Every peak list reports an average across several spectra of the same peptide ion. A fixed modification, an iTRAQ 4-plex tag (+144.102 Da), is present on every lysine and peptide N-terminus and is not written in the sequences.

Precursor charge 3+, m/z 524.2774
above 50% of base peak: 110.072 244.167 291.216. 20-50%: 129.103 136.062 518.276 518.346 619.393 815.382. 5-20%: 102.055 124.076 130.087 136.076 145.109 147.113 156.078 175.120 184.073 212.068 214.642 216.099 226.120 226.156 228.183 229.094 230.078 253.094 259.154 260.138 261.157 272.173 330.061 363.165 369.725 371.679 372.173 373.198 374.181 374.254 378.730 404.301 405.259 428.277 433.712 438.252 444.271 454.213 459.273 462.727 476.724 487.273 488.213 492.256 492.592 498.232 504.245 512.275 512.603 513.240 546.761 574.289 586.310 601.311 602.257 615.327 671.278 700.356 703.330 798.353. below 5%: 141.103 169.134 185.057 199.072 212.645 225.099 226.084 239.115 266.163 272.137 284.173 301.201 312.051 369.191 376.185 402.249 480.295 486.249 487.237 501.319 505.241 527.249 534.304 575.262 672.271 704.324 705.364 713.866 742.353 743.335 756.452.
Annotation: 110.072 -> imm(H); 145.109 -> tag ion; 259.154 -> b1; 291.216 -> y1; 369.725 -> y5-H2O^2+; 373.198 -> b2; 378.730 -> y5^2+; 404.301 -> y2; 444.271 -> a3; 476.724 -> b7^2+; 501.319 -> y3-NH3; 518.276 -> precursor-H2O^3+; 518.346 -> y3; 527.249 -> b8^2+; 575.262 -> b9-H2O^2+; 586.310 -> b4; 619.393 -> y4; 700.356 -> b5; 756.452 -> y5; 798.353 -> b6-NH3; 815.382 -> b6
Top candidate: NNVNNDHTNIK (secure)
PTMs: only the fixed ones
Molecular formula: C59[13C]6H107N21[15N]2O22
Bonds covered: 9 of 10
Source protein: Uncharacterized protein MAL13P1.304 (MAL13P1.304, Q8ID94)
Position in protein: 613-623
Residues the ladder does not order: V3-N4

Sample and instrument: Species sampled: Plasmodium falciparum. Fragmentation was carried out by HCD.